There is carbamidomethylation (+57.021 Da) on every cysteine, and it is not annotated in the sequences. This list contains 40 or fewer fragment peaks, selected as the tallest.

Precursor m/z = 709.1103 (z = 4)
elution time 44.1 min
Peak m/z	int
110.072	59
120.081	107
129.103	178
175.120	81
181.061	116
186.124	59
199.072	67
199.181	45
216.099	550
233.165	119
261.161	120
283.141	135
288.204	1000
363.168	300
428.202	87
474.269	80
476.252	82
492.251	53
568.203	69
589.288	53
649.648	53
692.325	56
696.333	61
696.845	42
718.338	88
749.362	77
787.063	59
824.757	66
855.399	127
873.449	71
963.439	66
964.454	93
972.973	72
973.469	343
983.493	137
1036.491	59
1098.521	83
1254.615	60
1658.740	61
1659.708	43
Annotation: 175.12 = y1 +R | 288.20 = y2 +I | 474.27 = y4 +AD | 718.34 = y6 +ED | 855.40 = y7 +H | 428.20 = y7^2 | 983.49 = y8 +K | 492.25 = y8^2 | 1098.52 = y9 +N[+0.9840] | 1254.62 = y11 +GV | 696.33 = y12^2 +H | 973.47 = y16^2 | 873.45 = y22^3 | 216.10 = b2 +SQ | 363.17 = b3 +F | 476.25 = b4 +L | 964.45 = y16-H2O^2 | 199.07 = b2-NH3 | 186.12 = int. GK | 233.17 = int. FL-CO | 261.16 = int. FL | 692.33 = int. PFYFH | 110.07 = immonium H | 120.08 = immonium F
Suggested sequence: SQFLINGKPFYFHGVN[+0.9840]KHEDADIR [very strong]
Mods: deamidation on N16; Molecular formula: C130H189N35O37; Calculated monoisotopic mass: 2832.3984 Da; Precursor error: +4.8 ppm; Backbone bonds with an ion: 13 of 23; Protein match: Beta-glucuronidase (GUSB, P08236); Residues: 334-357; Observed mass: 2832.412 Da; Residues whose order the peaks leave open: S1-Q2, I5-K8, P9-F12, G14-V15, E19-D20, A21-D22

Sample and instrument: Organism(s): Homo sapiens. The enzyme used for digestion was trypsin. The experiment used HCD for fragmentation.